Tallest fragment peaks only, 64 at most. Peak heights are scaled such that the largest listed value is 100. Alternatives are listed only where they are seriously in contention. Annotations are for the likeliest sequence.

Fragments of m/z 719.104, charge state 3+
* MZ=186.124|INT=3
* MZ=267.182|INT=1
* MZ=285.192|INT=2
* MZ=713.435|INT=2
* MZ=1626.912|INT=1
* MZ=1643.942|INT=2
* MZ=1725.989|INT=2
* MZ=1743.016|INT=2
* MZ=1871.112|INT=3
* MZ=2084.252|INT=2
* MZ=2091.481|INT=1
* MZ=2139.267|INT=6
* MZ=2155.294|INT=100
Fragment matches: b2 at 186.124; b3-H2O at 267.182; b3 at 285.192; prec-NH3+++ at 713.435; y16-NH3 at 1626.912; y16 at 1643.942; y17-NH3 at 1725.989; y17 at 1743.016; y18 at 1871.112; prec at 2155.294
Putative peptide: GKVKVGVNGFGRIGRLVTRAA [possible, 60%]
Observed mass: 2154.290 Da

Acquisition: Species sampled: Homo sapiens. Experimental condition: material: leukemic blasts; clinical group: acute myeloid leukemia; extract: MHC class I peptides. The peptides went into the measurement without being digested by a protease. Instrument | Q Exactive HF.